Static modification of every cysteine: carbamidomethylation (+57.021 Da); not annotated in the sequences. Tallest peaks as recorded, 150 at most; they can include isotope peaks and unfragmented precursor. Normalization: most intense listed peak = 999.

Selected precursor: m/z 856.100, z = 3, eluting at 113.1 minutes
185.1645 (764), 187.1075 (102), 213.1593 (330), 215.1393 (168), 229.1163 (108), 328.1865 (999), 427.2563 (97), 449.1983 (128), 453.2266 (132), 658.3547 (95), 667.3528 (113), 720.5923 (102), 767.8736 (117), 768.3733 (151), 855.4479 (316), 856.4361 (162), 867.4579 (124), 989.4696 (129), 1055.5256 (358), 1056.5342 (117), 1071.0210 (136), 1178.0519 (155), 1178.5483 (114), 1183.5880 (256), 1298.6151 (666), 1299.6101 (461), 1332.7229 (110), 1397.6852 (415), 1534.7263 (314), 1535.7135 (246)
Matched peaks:
453.2266	y3 +FMR
667.3528	y5 +TL
867.4579	y7 +SL
1055.5256	y9 +GM
1183.5880	y10 +Q
1298.6151	y11 +D
1397.6852	y12 +V
1534.7263	y13 +H
767.8736	y13(2+)
213.1593	b2 +VI
328.1865	b3 +D
427.2563	b4 +V
185.1645	a2
215.1393	int LT
229.1163	int ID
449.1983	int DVYA
768.3733	y13(2+)+i
1056.5342	y9+i
1299.6101	y11+i
Candidates, best first: {"VIDVYAAATQHVDQGMSLTLFMR": "90%"}
PTMs: none
Intensity explained: 78%
Bond coverage: 11 of 22
Protein match: Ribonucleoside-diphosphate reductase (nrdE, A0AAX1K5T3)
Location: 638-660
Organism: Streptococcus mutans

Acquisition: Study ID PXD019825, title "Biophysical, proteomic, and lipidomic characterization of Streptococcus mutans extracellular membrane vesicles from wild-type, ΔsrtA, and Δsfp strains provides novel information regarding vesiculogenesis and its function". The sample comes from Streptococcus mutans serotype C. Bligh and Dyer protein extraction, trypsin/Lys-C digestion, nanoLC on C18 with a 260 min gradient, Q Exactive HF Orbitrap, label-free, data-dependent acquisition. Experimental condition: material: cytoplasmic membrane; medium: Terleckyj defined medium; genotype: srtA deletion. Proteolytic enzyme: trypsin. Instrument for these spectra: Q Exactive HF.